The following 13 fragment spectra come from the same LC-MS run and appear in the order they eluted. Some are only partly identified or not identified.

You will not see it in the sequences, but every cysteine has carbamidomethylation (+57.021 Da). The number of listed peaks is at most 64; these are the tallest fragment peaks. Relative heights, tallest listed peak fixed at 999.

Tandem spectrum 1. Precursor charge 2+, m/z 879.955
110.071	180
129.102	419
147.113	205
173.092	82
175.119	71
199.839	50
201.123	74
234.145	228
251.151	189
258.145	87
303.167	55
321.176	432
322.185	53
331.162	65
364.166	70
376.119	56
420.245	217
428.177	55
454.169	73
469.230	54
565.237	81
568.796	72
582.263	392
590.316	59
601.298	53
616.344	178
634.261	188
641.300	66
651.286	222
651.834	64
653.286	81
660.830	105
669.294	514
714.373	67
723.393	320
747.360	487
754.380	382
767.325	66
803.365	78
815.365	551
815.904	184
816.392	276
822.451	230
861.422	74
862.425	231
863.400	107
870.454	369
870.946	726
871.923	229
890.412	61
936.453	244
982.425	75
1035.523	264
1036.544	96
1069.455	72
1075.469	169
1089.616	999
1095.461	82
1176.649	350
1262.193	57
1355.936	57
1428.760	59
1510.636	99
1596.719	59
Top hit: KSDNHSPAVVTTTVSSK isolated at M+1
Chance of being right: 0.90
Calculated monoisotopic mass: 1756.8955 Da
Cleavages seen: 10 of 16
Protein: Ankyrin repeat domain-containing protein 17 (ANKRD17, O75179)
Identified fragments: y1 at 147.113 | y2 at 234.145 | y3 at 321.176 | y4 at 420.245 | y7 at 723.393 | y8 at 822.451 | y11 at 1089.616 | y12 at 1176.649 | y14++ at 714.373 | b3 at 331.162 | b5 at 582.263 | b6 at 669.294 | b9 at 936.453 | b10 at 1035.523 | b11++ at 568.796 | y1-H2O at 129.102 | b4-NH3 at 428.177 | b5-NH3 at 565.237 | b6-H2O at 651.286 | b13-H2O++ at 660.830 | b15-NH3++ at 754.380 | a3 at 303.167 | a6 at 641.300 | parent-H2O++ at 870.454 | parent-NH3++ at 870.946 | internal-VT at 201.123 | internal-SDNH at 454.169 | immonium H at 110.071

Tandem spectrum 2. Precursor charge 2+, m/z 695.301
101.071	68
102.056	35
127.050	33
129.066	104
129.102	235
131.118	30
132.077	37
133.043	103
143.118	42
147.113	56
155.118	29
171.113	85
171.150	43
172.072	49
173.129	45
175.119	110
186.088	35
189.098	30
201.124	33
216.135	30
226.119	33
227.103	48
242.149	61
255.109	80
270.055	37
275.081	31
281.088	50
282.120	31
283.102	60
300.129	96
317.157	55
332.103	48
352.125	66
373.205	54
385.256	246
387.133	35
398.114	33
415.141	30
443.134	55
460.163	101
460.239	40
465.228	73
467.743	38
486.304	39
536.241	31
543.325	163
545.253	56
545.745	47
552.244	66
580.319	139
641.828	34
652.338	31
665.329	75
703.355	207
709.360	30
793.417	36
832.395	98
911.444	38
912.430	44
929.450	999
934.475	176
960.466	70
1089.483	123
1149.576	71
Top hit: GAGNCPECGTPLR isolated at M+1
Chance of being right: 0.90
Calculated monoisotopic mass: 1387.5973 Da
Cleavages seen: 10 of 12
Protein: CDK-activating kinase assembly factor MAT1 (MNAT1, P51948)
Identified fragments: y1 at 175.119 | y3 at 385.256 | y4 at 486.304 | y5 at 543.325 | y6 at 703.355 | y7 at 832.395 | y8 at 929.450 | y8++ at 465.228 | y9 at 1089.483 | b2 at 129.066 | b3 at 186.088 | b4 at 300.129 | b5 at 460.163 | y8-H2O at 911.444 | y8-NH3 at 912.430 | y9-H2O++ at 536.241 | b4-H2O at 282.120 | b4-NH3 at 283.102 | b5-NH3 at 443.134 | a2 at 101.071 | internal-GN at 172.072 | internal-PE at 227.103 | internal-NC at 275.081 | internal-GNC at 332.103 | internal-CPE at 387.133 | immonium E at 102.056 | immonium C(cam) at 133.043

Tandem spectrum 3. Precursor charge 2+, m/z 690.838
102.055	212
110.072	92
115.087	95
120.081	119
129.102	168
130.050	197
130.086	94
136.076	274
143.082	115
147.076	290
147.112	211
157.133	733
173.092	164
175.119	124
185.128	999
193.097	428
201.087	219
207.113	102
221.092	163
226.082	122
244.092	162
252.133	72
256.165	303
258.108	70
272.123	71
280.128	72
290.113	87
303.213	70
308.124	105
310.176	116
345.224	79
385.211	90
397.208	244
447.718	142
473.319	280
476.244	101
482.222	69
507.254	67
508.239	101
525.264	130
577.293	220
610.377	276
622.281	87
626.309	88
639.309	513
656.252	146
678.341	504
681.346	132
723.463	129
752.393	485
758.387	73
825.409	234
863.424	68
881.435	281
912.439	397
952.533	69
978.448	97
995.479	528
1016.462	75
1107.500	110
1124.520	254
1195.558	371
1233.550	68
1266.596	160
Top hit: IAAENELNQSYK isolated at M+1
Chance of being right: 0.90
Calculated monoisotopic mass: 1378.6729 Da
Cleavages seen: 11 of 11
Protein: Importin-8 (IPO8, O15397)
Identified fragments: y1 at 147.112 | y2 at 310.176 | y3 at 397.208 | y4 at 525.264 | y5 at 639.309 | y6 at 752.393 | y7 at 881.435 | y8 at 995.479 | y9 at 1124.520 | y10 at 1195.558 | y11 at 1266.596 | b2 at 185.128 | b3 at 256.165 | b4 at 385.211 | y1-H2O at 129.102 | y1-NH3 at 130.086 | y4-H2O at 507.254 | y4-NH3 at 508.239 | y5-NH3 at 622.281 | y7-H2O at 863.424 | y8-NH3 at 978.448 | y9-NH3 at 1107.500 | b5-NH3 at 482.222 | a2 at 157.133 | internal-AA-CO at 115.087 | internal-AA at 143.082 | internal-AE-CO at 173.092 | internal-AE at 201.087 | internal-EN-H2O at 226.082 | internal-EN at 244.092 | internal-AAE at 272.123 | immonium E at 102.055 | immonium Y at 136.076

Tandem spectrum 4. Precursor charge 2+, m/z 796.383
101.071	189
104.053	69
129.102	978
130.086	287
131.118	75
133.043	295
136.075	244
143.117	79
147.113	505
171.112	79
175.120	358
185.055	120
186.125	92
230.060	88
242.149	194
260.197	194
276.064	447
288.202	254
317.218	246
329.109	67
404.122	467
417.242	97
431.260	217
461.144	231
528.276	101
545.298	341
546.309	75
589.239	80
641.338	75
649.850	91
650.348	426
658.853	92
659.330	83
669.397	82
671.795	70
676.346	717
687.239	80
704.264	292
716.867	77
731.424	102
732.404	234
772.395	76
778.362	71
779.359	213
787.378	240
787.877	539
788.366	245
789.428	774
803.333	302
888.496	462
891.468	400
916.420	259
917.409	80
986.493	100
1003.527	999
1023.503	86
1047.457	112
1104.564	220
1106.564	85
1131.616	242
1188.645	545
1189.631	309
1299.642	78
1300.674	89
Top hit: CDQGKDVLMNNGLK
Chance of being right: 0.99
Calculated monoisotopic mass: 1590.7494 Da
Cleavages seen: 12 of 13
Protein: Ras-related protein Rab-38 (RAB38, P57729)
Identified fragments: y1 at 147.113 | y2 at 260.197 | y3 at 317.218 | y4 at 431.260 | y5 at 545.298 | y6 at 676.346 | y7 at 789.428 | y8 at 888.496 | y9 at 1003.527 | y10 at 1131.616 | y11 at 1188.645 | y12++ at 658.853 | b2 at 276.064 | b3 at 404.122 | b4 at 461.144 | b5 at 589.239 | b6 at 704.264 | b7 at 803.333 | b8 at 916.420 | b9 at 1047.457 | y1-H2O at 129.102 | y1-NH3 at 130.086 | y5-NH3 at 528.276 | y7-NH3 at 772.395 | y9-NH3 at 986.493 | y12-H2O++ at 649.850 | b6-NH3 at 687.239 | a1 at 133.043 | parent-H2O++ at 787.378 | internal-GL-CO at 143.117 | internal-GL at 171.112 | internal-GK at 186.125 | immonium Q at 101.071 | immonium M at 104.053

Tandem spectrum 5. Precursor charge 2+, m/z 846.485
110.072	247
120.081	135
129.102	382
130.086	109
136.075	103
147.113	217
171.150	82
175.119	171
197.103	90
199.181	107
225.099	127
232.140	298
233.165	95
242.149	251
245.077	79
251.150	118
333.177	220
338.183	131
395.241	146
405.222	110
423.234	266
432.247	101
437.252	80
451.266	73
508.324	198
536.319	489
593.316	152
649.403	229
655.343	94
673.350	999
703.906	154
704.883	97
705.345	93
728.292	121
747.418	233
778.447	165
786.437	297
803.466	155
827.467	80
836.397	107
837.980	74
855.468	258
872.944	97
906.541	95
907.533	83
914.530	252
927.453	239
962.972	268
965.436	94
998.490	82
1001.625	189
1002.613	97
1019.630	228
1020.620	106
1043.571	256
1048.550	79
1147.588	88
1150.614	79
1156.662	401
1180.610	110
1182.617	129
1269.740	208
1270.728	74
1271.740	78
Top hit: VVSHLIEKLPGSVGEK
Chance of being right: 0.99
Calculated monoisotopic mass: 1690.9618 Da
Cleavages seen: 11 of 15
Protein: Plakophilin-3 (PKP3, Q9Y446)
Identified fragments: y1 at 147.113 | y3 at 333.177 | y4 at 432.247 | y7 at 673.350 | y8 at 786.437 | y9 at 914.530 | y10 at 1043.571 | y11 at 1156.662 | y12 at 1269.740 | y13++ at 703.906 | y14++ at 747.418 | b4 at 423.234 | b5 at 536.319 | b6 at 649.403 | b7 at 778.447 | b8 at 906.541 | b9 at 1019.630 | y1-H2O at 129.102 | y1-NH3 at 130.086 | y7-H2O at 655.343 | b4-H2O at 405.222 | b9-H2O at 1001.625 | a2 at 171.150 | a4 at 395.241 | a5 at 508.324 | parent-NH3++ at 837.980 | internal-SH-CO at 197.103 | internal-SH at 225.099 | internal-HL at 251.150 | internal-SHL at 338.183 | internal-VSHL at 437.252 | internal-SHLI at 451.266 | immonium H at 110.072

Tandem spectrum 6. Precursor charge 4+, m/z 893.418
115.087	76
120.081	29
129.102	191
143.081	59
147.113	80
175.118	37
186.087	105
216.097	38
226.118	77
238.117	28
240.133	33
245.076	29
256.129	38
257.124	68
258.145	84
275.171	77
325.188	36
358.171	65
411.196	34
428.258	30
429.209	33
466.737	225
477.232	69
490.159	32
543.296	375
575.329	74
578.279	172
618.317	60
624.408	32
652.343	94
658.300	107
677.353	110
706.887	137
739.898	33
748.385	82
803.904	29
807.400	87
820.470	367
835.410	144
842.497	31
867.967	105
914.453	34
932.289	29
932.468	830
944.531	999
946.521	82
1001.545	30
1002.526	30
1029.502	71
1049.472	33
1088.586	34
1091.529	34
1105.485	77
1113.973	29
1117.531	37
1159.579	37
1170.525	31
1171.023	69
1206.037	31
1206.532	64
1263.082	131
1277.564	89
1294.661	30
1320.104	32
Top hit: AANTATEEKLVCSGENDN[+0.9840]HGQIANLPSAVTSDQK
Chance of being right: 0.35
Could also be: AANTATEEKLVCSGEN[+0.9840]DNHGQIANLPSAVTSDQK (confidence 0.30); AANTATEEKLVCSGENDNHGQ[+0.9840]IANLPSAVTSDQK (confidence 0.15); AANTATEEKLVCSGENDNHGQIAN[+0.9840]LPSAVTSDQK (confidence 0.10)
Protein: Protein ELYS (AHCTF1, Q8WYP5)
Identified fragments, assuming the first: y1 at 147.113 | y2 at 275.171 | y4 at 477.232 | y5 at 578.279 | y6 at 677.353 | y7 at 748.385 | y8 at 835.410 | y9 at 932.468 | y9++ at 466.737 | y11 at 1159.579 | b2 at 143.081 | b3 at 257.124 | b4 at 358.171 | b5 at 429.209 | b22++ at 1171.023 | b23++ at 1206.532 | b25++ at 1320.104 | y1-H2O at 129.102 | y2-NH3 at 258.145 | y9-H2O at 914.453 | b5-H2O at 411.196 | b21-H2O++ at 1105.485 | a2 at 115.087 | internal-AN at 186.087 | internal-NT at 216.097 | internal-PSA-H2O at 238.117 | internal-PSA at 256.129 | internal-NLP at 325.188

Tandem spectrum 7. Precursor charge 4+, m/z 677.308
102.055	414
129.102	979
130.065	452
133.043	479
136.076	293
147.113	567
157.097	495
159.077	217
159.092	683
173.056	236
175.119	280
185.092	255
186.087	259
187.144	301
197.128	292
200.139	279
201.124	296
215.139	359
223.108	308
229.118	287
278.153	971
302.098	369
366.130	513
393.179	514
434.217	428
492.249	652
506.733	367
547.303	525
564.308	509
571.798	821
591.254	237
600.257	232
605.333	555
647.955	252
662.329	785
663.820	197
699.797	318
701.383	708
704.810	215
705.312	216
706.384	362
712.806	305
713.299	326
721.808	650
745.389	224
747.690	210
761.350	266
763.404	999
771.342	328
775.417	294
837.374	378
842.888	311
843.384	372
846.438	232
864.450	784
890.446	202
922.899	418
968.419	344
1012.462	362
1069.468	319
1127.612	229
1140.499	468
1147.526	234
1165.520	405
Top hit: AKHTQENCETWGVN[+0.9840]GETGTLVDMK
Chance of being right: 0.98
Calculated monoisotopic mass: 2705.2061 Da
Cleavages seen: 12 of 23
Protein: T-complex protein 1 subunit gamma (CCT3, P49368)
Identified fragments: y1 at 147.113 | y2 at 278.153 | y3 at 393.179 | y4 at 492.249 | y5 at 605.333 | y6 at 706.384 | y7 at 763.404 | y8 at 864.450 | b2 at 200.139 | b10++ at 600.257 | b12++ at 721.808 | b13++ at 771.342 | y1-H2O at 129.102 | y7-H2O at 745.389 | y8-H2O at 846.438 | y11-H2O at 1147.526 | b10-H2O++ at 591.254 | b12-H2O++ at 712.806 | b12-NH3++ at 713.299 | internal-N[+0.9840]GE at 302.098 | immonium E at 102.055 | immonium C(cam) at 133.043 | immonium W at 159.092

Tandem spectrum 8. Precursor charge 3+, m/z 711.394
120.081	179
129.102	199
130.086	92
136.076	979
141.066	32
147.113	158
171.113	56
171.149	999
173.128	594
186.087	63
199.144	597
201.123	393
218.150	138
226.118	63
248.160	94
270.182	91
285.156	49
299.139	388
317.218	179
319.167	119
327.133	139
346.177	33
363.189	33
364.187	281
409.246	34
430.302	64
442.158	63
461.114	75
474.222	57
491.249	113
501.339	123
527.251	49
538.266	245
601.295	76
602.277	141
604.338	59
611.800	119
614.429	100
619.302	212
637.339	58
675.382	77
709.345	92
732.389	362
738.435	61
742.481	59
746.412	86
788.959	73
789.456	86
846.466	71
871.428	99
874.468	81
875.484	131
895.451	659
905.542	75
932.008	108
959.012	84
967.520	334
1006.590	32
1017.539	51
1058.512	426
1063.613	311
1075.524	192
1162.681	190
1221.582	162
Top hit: VVANGDTANKVGTYQLAIVAK
Chance of being right: 0.99
Calculated monoisotopic mass: 2131.1637 Da
Cleavages seen: 16 of 20
Protein: Methylthioribose-1-phosphate isomerase (MRI1, Q9BV20)
Identified fragments: y1 at 147.113 | y2 at 218.150 | y3 at 317.218 | y4 at 430.302 | y5 at 501.339 | y6 at 614.429 | y7 at 742.481 | y8 at 905.542 | y9 at 1006.590 | y10 at 1063.613 | y11 at 1162.681 | y14++ at 738.435 | y15++ at 788.959 | y16++ at 846.466 | y18++ at 932.008 | y19++ at 967.520 | b2 at 199.144 | b3 at 270.182 | y1-H2O at 129.102 | y1-NH3 at 130.086 | y2-NH3 at 201.123 | y19-NH3++ at 959.012 | b6-H2O at 538.266 | a2 at 171.149 | internal-VA at 171.113 | internal-AN at 186.087 | internal-VAN at 285.156 | immonium Y at 136.076 | y15++ M+1 at 789.456

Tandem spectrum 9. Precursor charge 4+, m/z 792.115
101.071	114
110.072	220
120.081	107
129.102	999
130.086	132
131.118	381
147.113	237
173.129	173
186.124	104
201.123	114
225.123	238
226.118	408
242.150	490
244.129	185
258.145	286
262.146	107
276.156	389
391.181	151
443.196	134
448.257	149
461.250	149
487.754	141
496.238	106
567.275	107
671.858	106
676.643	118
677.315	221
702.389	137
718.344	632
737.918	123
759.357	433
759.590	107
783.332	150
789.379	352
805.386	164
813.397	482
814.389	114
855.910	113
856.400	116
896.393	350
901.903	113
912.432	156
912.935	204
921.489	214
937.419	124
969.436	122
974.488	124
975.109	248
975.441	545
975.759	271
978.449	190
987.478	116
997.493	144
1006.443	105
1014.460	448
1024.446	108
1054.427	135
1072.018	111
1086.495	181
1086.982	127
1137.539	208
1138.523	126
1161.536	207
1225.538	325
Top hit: LQNGDLDHMIPQHCSSELDGKAPMVDEK isolated at M+1
Chance of being right: 0.90
Calculated monoisotopic mass: 3163.4373 Da
Cleavages seen: 10 of 27
Protein: Metal cation symporter ZIP14 (SLC39A14, Q15043)
Identified fragments: y1 at 147.113 | y2 at 276.156 | y3 at 391.181 | y6 at 718.344 | y7 at 789.379 | y9 at 974.488 | y9++ at 487.754 | y16++ at 901.903 | y18++ at 1014.460 | y18+++ at 676.643 | y26+++ at 975.109 | b2 at 242.150 | b9 at 1024.446 | b10 at 1137.539 | y1-H2O at 129.102 | y1-NH3 at 130.086 | y2-H2O at 258.145 | b2-NH3 at 225.123 | b9-H2O at 1006.443 | b19-H2O++ at 1086.982 | internal-PMVD at 443.196 | immonium Q at 101.071 | immonium H at 110.072 | y26+++ M+1 at 975.441

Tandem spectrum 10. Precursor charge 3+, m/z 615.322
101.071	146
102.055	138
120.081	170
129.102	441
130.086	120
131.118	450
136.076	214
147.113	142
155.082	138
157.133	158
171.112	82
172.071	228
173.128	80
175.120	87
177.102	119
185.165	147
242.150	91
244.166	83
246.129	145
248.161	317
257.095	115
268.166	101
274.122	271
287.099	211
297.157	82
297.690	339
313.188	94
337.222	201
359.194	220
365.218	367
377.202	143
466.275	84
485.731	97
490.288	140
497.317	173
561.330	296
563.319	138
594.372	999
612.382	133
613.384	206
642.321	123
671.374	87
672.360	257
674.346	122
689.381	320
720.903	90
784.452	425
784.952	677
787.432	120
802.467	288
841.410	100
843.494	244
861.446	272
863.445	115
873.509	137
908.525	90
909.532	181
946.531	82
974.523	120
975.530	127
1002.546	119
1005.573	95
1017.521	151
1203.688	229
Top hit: NGDIKNAQEALQAIETK isolated at M+1
Chance of being right: 0.90
Calculated monoisotopic mass: 1841.9483 Da
Cleavages seen: 12 of 16
Protein: Exportin-T (XPOT, O43592)
Identified fragments: y1 at 147.113 | y2 at 248.161 | y3 at 377.202 | y4 at 490.288 | y5 at 561.330 | y6 at 689.381 | y7 at 802.467 | y8 at 873.509 | y9 at 1002.546 | b2 at 172.071 | b3 at 287.099 | b6 at 642.321 | b8 at 841.410 | b9++ at 485.731 | y1-H2O at 129.102 | y1-NH3 at 130.086 | y3-H2O at 359.194 | y6-H2O at 671.374 | y6-NH3 at 672.360 | y7-H2O at 784.452 | internal-ALQ at 313.188 | immonium Q at 101.071 | immonium E at 102.055

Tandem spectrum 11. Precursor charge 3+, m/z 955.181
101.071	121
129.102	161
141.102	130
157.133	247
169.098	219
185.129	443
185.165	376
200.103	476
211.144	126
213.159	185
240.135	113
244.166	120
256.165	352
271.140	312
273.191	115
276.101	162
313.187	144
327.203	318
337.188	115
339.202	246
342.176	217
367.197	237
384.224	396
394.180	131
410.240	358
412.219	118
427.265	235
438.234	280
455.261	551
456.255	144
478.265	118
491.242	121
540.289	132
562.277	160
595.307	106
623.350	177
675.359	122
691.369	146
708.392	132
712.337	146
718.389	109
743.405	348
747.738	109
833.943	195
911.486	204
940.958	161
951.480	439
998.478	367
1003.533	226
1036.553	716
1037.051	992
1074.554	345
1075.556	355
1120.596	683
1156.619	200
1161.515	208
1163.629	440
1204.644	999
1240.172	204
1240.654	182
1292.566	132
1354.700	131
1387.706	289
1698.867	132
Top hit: ALAQAPAPAPGPAQGPLPMKSPAPGNVAASK isolated at M+1
Chance of being right: 0.90
Calculated monoisotopic mass: 2861.5222 Da
Cleavages seen: 9 of 30
Protein: Specifically androgen-regulated gene protein (SARG, Q9BW04)
Identified fragments: y8 at 743.405 | y10 at 911.486 | y10++ at 456.255 | y14 at 1354.700 | y22++ at 1036.553 | y24++ at 1120.596 | y26++ at 1204.644 | y27++ at 1240.172 | b2 at 185.129 | b3 at 256.165 | b4 at 384.224 | b5 at 455.261 | b7 at 623.350 | y1-H2O at 129.102 | b4-NH3 at 367.197 | b5-NH3 at 438.234 | a2 at 157.133 | a5 at 427.265 | internal-APA at 240.135 | internal-AQA at 271.140 | internal-LAQ at 313.187 | internal-APAP at 337.188 | internal-GNVA at 342.176 | immonium Q at 101.071 | y22++ M+1 at 1037.051

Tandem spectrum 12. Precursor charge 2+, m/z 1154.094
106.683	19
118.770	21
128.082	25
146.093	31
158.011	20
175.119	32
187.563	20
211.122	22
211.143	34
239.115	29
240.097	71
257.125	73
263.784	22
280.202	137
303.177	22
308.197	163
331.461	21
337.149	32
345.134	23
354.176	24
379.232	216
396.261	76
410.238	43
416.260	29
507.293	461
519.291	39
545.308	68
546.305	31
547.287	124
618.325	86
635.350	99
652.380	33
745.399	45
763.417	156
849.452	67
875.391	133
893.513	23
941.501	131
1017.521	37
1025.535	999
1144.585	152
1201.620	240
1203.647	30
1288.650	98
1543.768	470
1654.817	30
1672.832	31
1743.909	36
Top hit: QQPPLAQPSASPYPEAVELQR isolated at M+1
Chance of being right: 0.90
Calculated monoisotopic mass: 2305.1703 Da
Cleavages seen: 11 of 20
Protein: ATP-dependent RNA helicase DHX33 (DHX33, Q9H6R0)
Identified fragments: y1 at 175.119 | y2 at 303.177 | y3 at 416.260 | y4 at 545.308 | y8 at 941.501 | y10 at 1201.620 | y11 at 1288.650 | y14 at 1543.768 | y19++ at 1025.535 | b2 at 257.125 | b3 at 354.176 | b6 at 635.350 | b7 at 763.417 | y15-NH3 at 1654.817 | b2-H2O at 239.115 | b2-NH3 at 240.097 | b3-NH3 at 337.149 | b5-H2O at 546.305 | b5-NH3 at 547.287 | b6-NH3 at 618.325 | b7-H2O at 745.399 | parent-H2O++ at 1144.585 | internal-PL at 211.143 | internal-PPL at 308.197 | internal-PPLA at 379.232 | internal-PLAQ at 410.238 | internal-PPLAQ at 507.293

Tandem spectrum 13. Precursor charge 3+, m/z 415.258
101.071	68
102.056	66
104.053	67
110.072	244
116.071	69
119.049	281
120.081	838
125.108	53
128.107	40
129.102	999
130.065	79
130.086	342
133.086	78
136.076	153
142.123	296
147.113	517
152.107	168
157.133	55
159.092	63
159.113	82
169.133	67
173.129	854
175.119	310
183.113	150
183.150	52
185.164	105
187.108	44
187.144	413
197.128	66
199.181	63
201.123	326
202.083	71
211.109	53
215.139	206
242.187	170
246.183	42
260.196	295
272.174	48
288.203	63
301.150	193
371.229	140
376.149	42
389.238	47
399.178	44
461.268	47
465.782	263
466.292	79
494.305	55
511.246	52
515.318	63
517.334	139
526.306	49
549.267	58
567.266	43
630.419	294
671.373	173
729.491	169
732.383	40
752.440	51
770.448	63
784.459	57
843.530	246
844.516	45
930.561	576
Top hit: LTVSNVLKEIK
Chance of being right: 0.99
Calculated monoisotopic mass: 1242.7547 Da
Cleavages seen: 9 of 10
Protein: Transferrin receptor protein 1 (TFRC, P02786)
Identified fragments: y1 at 147.113 | y2 at 260.196 | y3 at 389.238 | y4 at 517.334 | y5 at 630.419 | y6 at 729.491 | y7 at 843.530 | y8 at 930.561 | y8++ at 465.782 | y9++ at 515.318 | b2 at 215.139 | y1-H2O at 129.102 | y1-NH3 at 130.086 | y2-H2O at 242.187 | y3-H2O at 371.229 | b2-H2O at 197.128 | a2 at 187.144 | internal-VSN at 301.150 | immonium E at 102.056

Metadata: Organism: Homo sapiens. Conditions of this sample: material: cell line; strain: PEO1. Proteolytic enzyme: trypsin. The data were collected using HCD fragmentation.